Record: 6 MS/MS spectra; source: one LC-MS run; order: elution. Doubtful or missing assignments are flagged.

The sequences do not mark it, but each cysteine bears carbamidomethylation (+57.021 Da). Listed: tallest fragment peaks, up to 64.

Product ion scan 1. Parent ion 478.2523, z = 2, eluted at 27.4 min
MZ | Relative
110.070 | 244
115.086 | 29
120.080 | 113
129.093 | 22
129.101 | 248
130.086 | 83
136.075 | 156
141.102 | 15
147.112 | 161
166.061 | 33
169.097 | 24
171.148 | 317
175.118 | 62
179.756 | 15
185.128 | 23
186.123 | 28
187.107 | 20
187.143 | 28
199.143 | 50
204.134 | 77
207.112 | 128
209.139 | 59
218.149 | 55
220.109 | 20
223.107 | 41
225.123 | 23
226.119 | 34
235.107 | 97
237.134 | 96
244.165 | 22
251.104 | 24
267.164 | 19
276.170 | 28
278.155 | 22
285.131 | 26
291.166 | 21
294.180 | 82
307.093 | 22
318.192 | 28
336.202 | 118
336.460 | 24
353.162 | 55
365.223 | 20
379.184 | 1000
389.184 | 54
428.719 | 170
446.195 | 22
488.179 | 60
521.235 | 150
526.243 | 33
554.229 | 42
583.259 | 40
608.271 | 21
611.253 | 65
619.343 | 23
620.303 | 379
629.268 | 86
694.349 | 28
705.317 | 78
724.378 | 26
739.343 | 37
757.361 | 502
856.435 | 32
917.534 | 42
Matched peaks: y7 2+ = 379.184, y7 = 757.361, y6 = 620.303, a2 = 171.148, y1-H2O = 129.101, imm(H) = 110.070, y8 2+ = 428.719, y1 = 147.112, imm(Y) = 136.075, y5 = 521.235, b3 = 336.202, int VH = 237.134, y1-NH3 = 130.086, y2 = 204.134, int VH-CO = 209.139, b2 = 199.143, y8 = 856.435, b3-H2O = 318.192, y2-H2O = 186.123, y2-NH3 = 187.107
Candidates, best first:
1) VVHVN(-nh3)GYGK	moderate

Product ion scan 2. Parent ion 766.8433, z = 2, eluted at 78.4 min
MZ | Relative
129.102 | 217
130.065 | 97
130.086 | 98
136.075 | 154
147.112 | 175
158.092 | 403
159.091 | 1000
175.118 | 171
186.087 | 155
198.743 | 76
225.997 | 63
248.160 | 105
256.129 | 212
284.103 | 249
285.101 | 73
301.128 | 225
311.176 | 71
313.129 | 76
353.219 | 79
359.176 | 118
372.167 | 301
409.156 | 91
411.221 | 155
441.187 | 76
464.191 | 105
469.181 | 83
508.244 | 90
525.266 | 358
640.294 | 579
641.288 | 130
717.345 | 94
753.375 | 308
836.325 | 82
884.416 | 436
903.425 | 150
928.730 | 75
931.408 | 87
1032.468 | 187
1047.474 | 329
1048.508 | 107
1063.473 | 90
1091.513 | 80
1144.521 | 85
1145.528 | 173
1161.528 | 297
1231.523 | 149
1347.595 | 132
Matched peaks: imm(W) = 159.091, y5 = 640.294, y7 = 884.416, a2 = 158.092, y4 = 525.266, y8 = 1047.474, y6 = 753.375, b3 = 372.167, y9 = 1161.528, int WN = 301.128, y1-H2O = 129.102, y1 = 147.112, y3 = 411.221, b2 = 186.087, imm(Y) = 136.075, y10 = 1347.595, y2 = 248.160, int WNY = 464.191, y1-NH3 = 130.086, int NYM = 409.156, y4-NH3 = 508.244, b4-NH3 = 469.181
Candidates, best first:
1) NAWNYMLN(deam)NYTK	high

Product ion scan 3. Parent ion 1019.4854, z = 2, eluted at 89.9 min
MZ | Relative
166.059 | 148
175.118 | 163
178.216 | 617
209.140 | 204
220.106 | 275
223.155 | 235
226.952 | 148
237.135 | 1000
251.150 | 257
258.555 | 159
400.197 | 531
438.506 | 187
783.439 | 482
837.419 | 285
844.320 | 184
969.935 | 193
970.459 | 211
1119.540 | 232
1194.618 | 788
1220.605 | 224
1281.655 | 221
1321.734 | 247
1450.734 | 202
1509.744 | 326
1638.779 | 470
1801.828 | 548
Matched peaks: b2 = 237.135, y10 = 1194.618, y15 = 1801.828, b3 = 400.197, y14 = 1638.779, y13 = 1509.744, y7 = 837.419, y11 = 1281.655, a2 = 209.140, y16 2+ = 969.935, y1 = 175.118
Candidates, best first:
1) VHYENNSPFLTITS(fo)MTR	low
2) VHYENNSPFLT(fo)ITSMTR	very low
3) VHYENNSPFLTITSMT(fo)R	very low
4) VHYENNSPFLTIT(fo)SMTR	very low
The site of the modification is ambiguous.

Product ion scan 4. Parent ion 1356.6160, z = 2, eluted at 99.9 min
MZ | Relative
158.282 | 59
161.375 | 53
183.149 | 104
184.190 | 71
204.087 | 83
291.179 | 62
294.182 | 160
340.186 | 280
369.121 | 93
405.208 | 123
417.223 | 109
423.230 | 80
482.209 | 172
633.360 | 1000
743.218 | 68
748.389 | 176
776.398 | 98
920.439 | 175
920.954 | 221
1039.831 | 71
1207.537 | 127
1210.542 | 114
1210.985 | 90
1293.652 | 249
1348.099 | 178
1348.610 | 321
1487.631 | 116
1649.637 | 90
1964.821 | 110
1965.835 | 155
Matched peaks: y5 = 633.360, parent-NH3 2+ isotope = 1348.610, int PIE = 340.186, parent-NH3 2+ = 1348.099, y6 = 748.389, y16 2+ = 920.439, b4 = 482.209, y2 = 294.182, b17 isotope = 1965.835, y3-H2O = 405.208, b13 = 1487.631, b17 = 1964.821, b3 = 369.121, y3 = 423.230
Candidates, best first:
1) CQ(-nh3)PIEFDATGNRDYAKDDPLEFK	very low

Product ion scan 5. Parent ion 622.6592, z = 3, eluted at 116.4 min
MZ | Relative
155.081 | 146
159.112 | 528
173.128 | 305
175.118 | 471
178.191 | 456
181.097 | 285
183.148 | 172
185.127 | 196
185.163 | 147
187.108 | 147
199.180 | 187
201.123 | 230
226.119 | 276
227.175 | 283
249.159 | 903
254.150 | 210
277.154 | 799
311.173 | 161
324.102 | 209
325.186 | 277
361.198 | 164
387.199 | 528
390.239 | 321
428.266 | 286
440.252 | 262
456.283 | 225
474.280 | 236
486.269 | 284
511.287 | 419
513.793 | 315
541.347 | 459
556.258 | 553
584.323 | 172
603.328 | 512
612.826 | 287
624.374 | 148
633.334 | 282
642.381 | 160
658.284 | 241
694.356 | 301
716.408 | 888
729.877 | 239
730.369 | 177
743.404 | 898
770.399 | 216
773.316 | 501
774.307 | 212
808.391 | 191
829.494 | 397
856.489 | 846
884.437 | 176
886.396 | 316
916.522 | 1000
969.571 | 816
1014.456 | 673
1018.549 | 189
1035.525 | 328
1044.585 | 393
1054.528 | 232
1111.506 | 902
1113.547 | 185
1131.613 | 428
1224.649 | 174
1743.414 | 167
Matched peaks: y10 = 1111.506, y9 = 1014.456, y10 2+ = 556.258, a2 = 159.112, y6 = 773.316, y7 = 886.396, y5 = 658.284, b7 = 642.381, b7-H2O = 624.374, b2 = 187.108
Candidates, best first:
1) SVLALSAIPGAIDYCTSK	high

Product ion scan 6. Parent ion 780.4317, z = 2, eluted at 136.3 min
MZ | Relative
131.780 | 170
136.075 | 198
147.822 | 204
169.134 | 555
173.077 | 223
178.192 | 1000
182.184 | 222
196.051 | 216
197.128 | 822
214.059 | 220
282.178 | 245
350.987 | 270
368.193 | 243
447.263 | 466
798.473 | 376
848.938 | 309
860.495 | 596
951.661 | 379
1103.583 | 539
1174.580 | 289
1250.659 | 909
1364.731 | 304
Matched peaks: y10 = 1250.659, b2 = 197.128, y7 = 860.495, a2 = 169.134, y9 = 1103.583
Candidates, best first:
1) PVIFNEPLSFLQR	high

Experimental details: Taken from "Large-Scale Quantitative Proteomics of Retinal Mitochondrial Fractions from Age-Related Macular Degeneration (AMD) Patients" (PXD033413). Sample species: Homo sapiens. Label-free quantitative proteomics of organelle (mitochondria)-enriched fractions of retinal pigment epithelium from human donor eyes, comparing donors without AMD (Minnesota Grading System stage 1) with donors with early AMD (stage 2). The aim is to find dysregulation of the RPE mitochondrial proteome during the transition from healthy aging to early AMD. Experimental condition: material: retinal pigment epithelium, organelle-enriched fraction; clinical group: no AMD (Minnesota Grading System stage 1). Cleavage enzyme: trypsin. Measured on Orbitrap Fusion Lumos.